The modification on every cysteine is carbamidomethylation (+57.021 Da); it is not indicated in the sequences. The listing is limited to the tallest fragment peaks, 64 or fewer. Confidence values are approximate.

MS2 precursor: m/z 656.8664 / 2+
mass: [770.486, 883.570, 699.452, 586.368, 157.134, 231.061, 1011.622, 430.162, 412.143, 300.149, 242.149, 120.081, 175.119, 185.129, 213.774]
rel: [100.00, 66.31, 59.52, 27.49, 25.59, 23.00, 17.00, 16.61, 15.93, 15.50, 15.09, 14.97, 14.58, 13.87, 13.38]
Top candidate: DDAGALALANILR, very strong, 99%
Molecular formula: C56H97N17O19
Theoretical neutral mass: 1311.7147 Da
Error: +2.7 ppm
Cleavages seen: 7 of 12
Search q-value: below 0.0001
Ion assignments:
157.134,AL-CO internal
175.119,y(1)
185.129,AL internal
231.061,b(2)
242.149,GAL internal
412.143,b(5)-H2O
430.162,b(5)
586.368,y(5)
699.452,y(6)
770.486,y(7)
883.570,y(8)
1011.622,y(10)

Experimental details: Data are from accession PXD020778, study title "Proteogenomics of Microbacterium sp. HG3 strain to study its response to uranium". Derived from Microbacterium sp. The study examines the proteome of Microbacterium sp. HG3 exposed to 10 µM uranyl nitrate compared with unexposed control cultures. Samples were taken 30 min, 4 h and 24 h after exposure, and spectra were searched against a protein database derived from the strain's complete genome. Conditions of this sample: strain: HG3. The peptides come from proteins digested with trypsin. MS/MS acquired on Q Exactive HF.